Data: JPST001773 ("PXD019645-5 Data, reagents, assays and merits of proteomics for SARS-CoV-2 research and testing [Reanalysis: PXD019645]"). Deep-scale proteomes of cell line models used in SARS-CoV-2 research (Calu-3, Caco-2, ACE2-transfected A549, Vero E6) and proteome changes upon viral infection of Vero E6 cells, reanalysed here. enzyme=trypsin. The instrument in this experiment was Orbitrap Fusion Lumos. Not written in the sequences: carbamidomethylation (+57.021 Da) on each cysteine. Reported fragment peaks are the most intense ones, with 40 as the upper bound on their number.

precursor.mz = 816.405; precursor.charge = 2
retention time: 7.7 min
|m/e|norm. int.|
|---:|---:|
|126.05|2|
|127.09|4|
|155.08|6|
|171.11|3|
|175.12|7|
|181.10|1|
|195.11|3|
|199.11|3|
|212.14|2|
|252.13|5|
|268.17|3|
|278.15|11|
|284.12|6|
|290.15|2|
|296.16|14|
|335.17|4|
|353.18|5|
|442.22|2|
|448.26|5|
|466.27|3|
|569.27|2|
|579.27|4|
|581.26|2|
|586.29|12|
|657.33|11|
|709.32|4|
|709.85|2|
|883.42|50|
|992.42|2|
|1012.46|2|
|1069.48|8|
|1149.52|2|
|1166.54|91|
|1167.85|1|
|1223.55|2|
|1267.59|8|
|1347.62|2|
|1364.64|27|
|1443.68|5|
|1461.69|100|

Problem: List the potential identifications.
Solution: LGPPTPGEPEAPAQDR
Match probability: 99%

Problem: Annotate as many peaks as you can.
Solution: y14 1461.69 | y11 1166.54 | y8 883.42 | y13 1364.64 | int PPT 296.16 | y5 586.29 | int PPT-H2O 278.15 | y6 657.33 | y10 1069.48 | y12 1267.59 | y1 175.12 | int PGE 284.12 | int GP 155.08 | b5-H2O 448.26 | int GPP 252.13 | y14-H2O 1443.68 | int GPPT 353.18 | int PPTPGE 579.27 | int GP-CO 127.09 | b3 268.17 | b5 466.27 | b2 171.11 | int PP 195.11 | int PT 199.11 | y9 1012.46 | y8(2+) 442.22 | y5-NH3 569.27 | y13-NH3 1347.62 | y2 290.15 | y11-NH3 1149.52 | int PGEPEA 581.26 | int PT-H2O 181.10

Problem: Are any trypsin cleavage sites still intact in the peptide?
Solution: No missed cleavages.

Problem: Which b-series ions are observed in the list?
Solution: b2, b3 and b5.

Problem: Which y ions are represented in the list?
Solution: y1, y2, y5, y6, y8, y9, y10, y11, y12, y13 and y14.

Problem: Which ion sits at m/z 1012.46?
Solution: The signal at m/z 1012.46 corresponds to y9, namely the last 9 residues (EPEAPAQDR), charge 1+.